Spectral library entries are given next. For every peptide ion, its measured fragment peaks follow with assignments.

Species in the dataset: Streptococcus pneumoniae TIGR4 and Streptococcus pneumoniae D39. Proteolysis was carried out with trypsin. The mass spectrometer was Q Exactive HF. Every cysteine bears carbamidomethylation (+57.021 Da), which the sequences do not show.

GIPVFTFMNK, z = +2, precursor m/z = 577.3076
(84.081, 4) imm. K-NH3
(86.097, 11) imm. L/I
(120.080, 10) imm. F
(129.102, 16) y1-H2O
(143.118, 47) a2
(147.112, 7) y1
(169.133, 100) internal-PV-CO
(197.128, 36) internal-PV
(202.116, 4)
(220.967, 9)
(231.114, 6)
(244.131, 5)
(249.120, 6) internal-FT
(261.152, 15) y2
(344.194, 9) internal-PVF
(378.176, 11) internal-FTF-H2O
(392.194, 13) y3
(396.190, 6) internal-FTF
(427.236, 6)
(445.249, 6)
(492.249, 6) y8^2
(539.265, 11) y4
(640.307, 8) y5
(641.295, 7)
(787.376, 33) y6
(886.427, 8)
(887.450, 7)
How sure: 99%

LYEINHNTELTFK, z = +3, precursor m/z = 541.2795
(119.049, 4)
(120.081, 22) imm. F
(129.102, 23) y1-H2O
(130.086, 17) y1-NH3
(136.076, 100) imm. Y
(147.113, 25) y1
(197.128, 6) internal-LT-H2O
(215.138, 14) internal-LT
(221.127, 4)
(223.067, 3)
(235.080, 4)
(243.133, 3) internal-EI
(249.160, 52) a2
(252.111, 12) internal-NH
(265.118, 11) internal-YE-CO
(276.171, 3) y2-H2O
(277.155, 8) b2
(293.112, 14) internal-YE
(294.175, 25) y2
(295.187, 3)
(365.190, 3) internal-INH
(395.230, 12) y3
(448.228, 4)
(476.227, 3)
(486.753, 3)
(494.236, 3) internal-EINH
(495.254, 10) y8^2
(495.768, 4)
(508.309, 7) y4
(526.249, 3)
(526.746, 4)
(535.253, 3)
(543.760, 4) y9-NH3^2
(544.269, 4)
(552.273, 9) y9^2
(590.244, 4)
(595.281, 3)
(608.287, 3)
(608.817, 4) y10^2
(609.310, 3)
(637.343, 3) y5
(657.293, 3)
(664.337, 4) y11-H2O^2
(664.838, 6) b11^2
(665.318, 2)
(673.325, 3)
(691.318, 3)
(692.309, 3)
(709.317, 5)
(738.395, 8) y6
(739.410, 3)
(746.351, 3) y12-NH3^2
(754.885, 4) y12^2
(820.350, 5)
(838.375, 3)
(852.442, 13) y7
(933.455, 3)
(989.482, 6)
(990.503, 5)
(1016.476, 4)
(1017.460, 3)
(1034.460, 4)
(1086.493, 4)
(1103.551, 4) y9
How sure: 99%

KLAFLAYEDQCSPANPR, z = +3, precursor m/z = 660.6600
(147.112, 3)
(155.117, 4)
(164.885, 3)
(169.097, 6) internal-PA
(175.118, 10) y1
(181.058, 4)
(197.162, 5)
(207.115, 5)
(219.111, 6) internal-AF
(226.084, 4)
(227.065, 10)
(233.165, 7) internal-FL-CO
(235.109, 5) internal-AY
(244.092, 9) internal-DQ
(255.143, 14) y2-NH3
(261.158, 6) internal-FL
(265.117, 5) internal-YE-CO
(272.172, 31) y2
(277.656, 15) y5^2
(283.139, 12) internal-PAN
(293.112, 9) internal-YE
(295.210, 5) b3-H2O
(313.221, 8) b3
(332.195, 10) internal-LAF
(355.124, 7)
(369.187, 9) y3-NH3
(386.211, 11) y3
(403.229, 5)
(408.140, 10) internal-YED
(456.228, 3)
(457.254, 17) y4
(460.288, 4) b4
(479.171, 4)
(537.295, 6)
(545.367, 6)
(554.305, 100) y5
(556.293, 6)
(573.374, 13) b5
(616.421, 6)
(624.303, 5) y6-NH3
(631.807, 5)
(641.334, 62) y6
(644.419, 27) b6
(692.341, 6)
(774.407, 5)
(801.366, 40) y7
(807.468, 13) b7
(912.393, 10) y8-NH3
(929.410, 7) y8
(936.516, 9) b8
(1044.474, 5) y9
(1051.534, 8) b9
(1173.500, 4) y10
How sure: 99%

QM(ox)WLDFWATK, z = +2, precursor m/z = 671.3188
(115.138, 8)
(129.103, 16) y1-H2O
(130.074, 38)
(147.113, 26) y1
(159.092, 100) imm. W
(160.097, 9) imm. W 13C
(167.083, 22)
(195.076, 48)
(230.151, 10) y2-H2O
(248.160, 34) y2
(258.494, 7)
(259.076, 25) b2-NH3
(272.176, 10)
(276.102, 9) b2
(319.198, 32) y3
(334.155, 8) internal-FW
(381.166, 9)
(415.200, 12) internal-WLD
(445.159, 16) b3-NH3
(449.189, 17)
(505.277, 16) y4
(652.338, 15) y5
(767.365, 21) y6
(819.353, 11) b6-H2O
(880.447, 13) y7
(1066.499, 9)
How sure: 99%

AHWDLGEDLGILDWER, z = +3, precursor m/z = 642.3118
(175.119, 38) y1
(181.025, 17)
(209.103, 44) b2
(291.162, 16)
(395.182, 17) b3
(490.250, 84) y3
(510.214, 25) b4
(605.271, 49) y4
(623.295, 24) b5
(718.339, 100) y5
(719.333, 40)
(888.464, 80) y7
(924.361, 40)
How sure: 99%